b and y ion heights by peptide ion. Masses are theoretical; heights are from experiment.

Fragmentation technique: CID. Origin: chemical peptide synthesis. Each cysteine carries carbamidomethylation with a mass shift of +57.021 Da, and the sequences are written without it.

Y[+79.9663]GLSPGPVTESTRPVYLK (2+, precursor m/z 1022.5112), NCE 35
414.142 (0.01) = b3, 423.260 (0.05) = y3,
501.174 (0.02) = b4, 598.227 (0.04) = b5,
619.381 (0.13) = y5, 646.864 (0.02) = y11++,
655.249 (0.02) = b6, 695.390 (0.05) = y12++,
713.324 (0.01) = b13++, 723.901 (0.06) = y13++,
761.851 (0.03) = b14++, 772.428 (1.00) = y14++,
775.482 (0.05) = y6, 811.385 (0.02) = b15++,
815.944 (0.29) = y15++, 851.370 (0.03) = b8,
872.486 (0.06) = y16++, 876.530 (0.18) = y7,
892.916 (0.06) = b16++, 900.996 (0.04) = y17++,
949.458 (0.10) = b17++, 963.562 (0.21) = y8,
1081.460 (0.04) = b10, 1092.605 (0.10) = y9,
1168.492 (0.01) = b11, 1193.652 (0.18) = y10,
1389.774 (0.10) = y12, 1425.641 (0.12) = b13,
1446.795 (0.06) = y13, 1522.694 (0.01) = b14,
1543.848 (0.12) = y14, 1621.762 (0.08) = b15,
1784.825 (0.04) = b16, 1800.985 (0.02) = y17,
1897.910 (0.01) = b17

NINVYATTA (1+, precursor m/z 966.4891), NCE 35
342.177 (0.04) = b3, 441.246 (0.09) = b4,
526.251 (0.09) = y5, 604.309 (0.13) = b5,
625.319 (0.26) = y6, 675.346 (0.30) = b6,
739.362 (0.08) = y7, 776.394 (0.57) = b7,
852.446 (0.02) = y8, 877.441 (1.00) = b8

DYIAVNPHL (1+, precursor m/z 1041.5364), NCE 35
366.214 (1.00) = y3, 392.182 (0.13) = b3,
463.219 (0.26) = b4, 480.257 (0.29) = y4,
562.287 (0.15) = b5, 579.325 (0.25) = y5,
650.362 (0.32) = y6, 676.330 (0.17) = b6,
763.446 (0.20) = y7, 773.383 (0.08) = b7,
910.442 (0.64) = b8, 926.509 (0.53) = y8